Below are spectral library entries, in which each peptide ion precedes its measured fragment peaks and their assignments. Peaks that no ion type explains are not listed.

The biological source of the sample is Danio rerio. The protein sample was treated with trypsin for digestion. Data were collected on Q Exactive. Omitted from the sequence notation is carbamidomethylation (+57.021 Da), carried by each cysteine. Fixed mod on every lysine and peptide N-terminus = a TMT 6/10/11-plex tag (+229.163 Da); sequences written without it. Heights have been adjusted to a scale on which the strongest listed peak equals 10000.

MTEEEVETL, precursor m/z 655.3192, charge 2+
132.10 | 918 <y1>
230.17 | 6252 <cleaved tag>
361.21 | 999 <b1>
591.30 | 4080 <b3>
692.35 | 1499 <a4>
720.34 | 6609 <b4>
821.39 | 3803 <a5>
849.39 | 10000 <b5>
Certainty: high, 99%

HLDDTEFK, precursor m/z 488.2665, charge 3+
110.07 | 3961 <Imm-H>
120.08 | 4652 <Imm-F>
184.12 | 973 <b1^2>
230.17 | 10000 <cleaved tag>
367.23 | 5405 <b1>
376.28 | 6717 <y1>
523.35 | 3937 <y2>
595.34 | 1328 <b3>
710.37 | 1086 <b4>
Certainty: high, 99%